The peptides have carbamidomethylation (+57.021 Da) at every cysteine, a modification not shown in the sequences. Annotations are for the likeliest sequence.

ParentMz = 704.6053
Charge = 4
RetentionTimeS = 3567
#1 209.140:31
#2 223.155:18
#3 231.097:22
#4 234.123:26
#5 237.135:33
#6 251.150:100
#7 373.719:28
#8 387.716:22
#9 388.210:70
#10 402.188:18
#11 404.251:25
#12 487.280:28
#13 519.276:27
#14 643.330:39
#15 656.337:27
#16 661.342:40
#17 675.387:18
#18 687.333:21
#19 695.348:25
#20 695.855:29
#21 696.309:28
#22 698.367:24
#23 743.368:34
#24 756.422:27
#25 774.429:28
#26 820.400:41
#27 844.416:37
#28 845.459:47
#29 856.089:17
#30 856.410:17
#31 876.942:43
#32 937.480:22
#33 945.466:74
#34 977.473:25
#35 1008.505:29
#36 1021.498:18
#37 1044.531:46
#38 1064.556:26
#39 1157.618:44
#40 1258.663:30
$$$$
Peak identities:
404.251	y4
519.276	y5 +D
656.337	y6 +H
743.368	y7 +S
844.416	y8 +T
945.466	y9 +T
1044.531	y10 +V
1157.618	y11 +L
1258.663	y12 +T
698.367	y13++ +H
820.400	y15++ +DE
876.942	y16++ +L
1021.498	y18++ +AW(+31.99)
251.150	b2 +LH
388.210	b3 +H
487.280	b4 +V
661.342	b6 +SS
774.429	b7 +L
387.716	b7++
845.459	b8 +A
643.330	b6-H2O
756.422	b7-H2O
223.155	a2
209.140	int. HV-CO
237.135	int. HV
Match: LHHVSSLAW(+31.99)LDEHTLVTTSHDASVK (90%)
Modifications: dioxidation on W9
Chemical formula: C123H191N35O41
Calculated mass: 2814.3937 Da
Mass error: -0.6 ppm
Bonds covered: 18 of 24
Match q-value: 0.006
Protein match: WD repeat-containing protein 1 (Wdr1, O88342)
Residues: 576-600
Neutral mass: 2814.392 Da
Stretches of unproven order: L1-H2, D11-E12, A22-K25

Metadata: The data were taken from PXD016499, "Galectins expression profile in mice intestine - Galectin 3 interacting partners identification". The biological material was derived from Mus musculus. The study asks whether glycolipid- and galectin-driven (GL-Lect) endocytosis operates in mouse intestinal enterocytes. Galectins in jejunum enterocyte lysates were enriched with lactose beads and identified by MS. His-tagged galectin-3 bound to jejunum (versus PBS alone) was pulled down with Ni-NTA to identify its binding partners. The sample: strain: C57BL/6; material: jejunum enterocytes. The peptides result from digestion with trypsin. Fragmentation: HCD.